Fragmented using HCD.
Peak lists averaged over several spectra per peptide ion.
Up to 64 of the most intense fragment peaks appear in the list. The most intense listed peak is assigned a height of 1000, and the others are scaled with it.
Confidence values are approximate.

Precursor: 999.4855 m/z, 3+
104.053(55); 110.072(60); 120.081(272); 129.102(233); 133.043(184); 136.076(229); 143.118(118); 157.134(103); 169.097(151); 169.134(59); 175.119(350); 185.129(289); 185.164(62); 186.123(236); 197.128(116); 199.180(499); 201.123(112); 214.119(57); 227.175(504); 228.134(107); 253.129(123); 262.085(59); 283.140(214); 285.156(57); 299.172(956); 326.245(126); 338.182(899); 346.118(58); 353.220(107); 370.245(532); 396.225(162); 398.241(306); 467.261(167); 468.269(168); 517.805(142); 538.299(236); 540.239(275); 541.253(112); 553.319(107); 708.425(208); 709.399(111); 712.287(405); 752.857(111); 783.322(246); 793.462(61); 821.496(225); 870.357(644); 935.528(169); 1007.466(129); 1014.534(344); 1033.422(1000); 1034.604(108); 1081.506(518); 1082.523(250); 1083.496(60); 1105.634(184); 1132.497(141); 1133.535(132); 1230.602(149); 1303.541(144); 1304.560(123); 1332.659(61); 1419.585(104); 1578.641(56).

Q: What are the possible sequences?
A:
  LANVPGQLAAVAIVTC(+57.02)DGNVYSAGDSDYR (prob. 99%)

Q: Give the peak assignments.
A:
mz,ion
133.04,immonium C(cam)
136.08,immonium Y
157.13,a2
169.13,int VP-CO
175.12,y1
185.13,b2
186.12,int NV-CO
197.13,int VP
201.12,int VT
214.12,int NV
262.09,int TC(+57.02)
283.14,int PGQ
285.16,int ANV
299.17,b3
338.18,y2
370.25,a4
396.23,int PGQL
398.24,b4
467.26,int PGQLA
538.30,int PGQLAA
540.24,y4
712.29,y6
783.32,y7
793.46,b8
870.36,y8
935.53,b10
1033.42,y9
1034.60,b11
1105.63,b12
1132.50,y10
1303.54,y12
1304.56,y12 iso1
1578.64,y14

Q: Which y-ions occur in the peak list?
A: y1, y2, y4, y6, y7, y8, y9, y10, y12 and y14.

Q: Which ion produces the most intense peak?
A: The peak at m/z 1033.422 belongs to y9, i.e. the last 9 residues (YSAGDSDYR), charge 1+.

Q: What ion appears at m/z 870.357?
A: The signal at m/z 870.357 corresponds to y8, namely the last 8 residues (SAGDSDYR), charge 1+.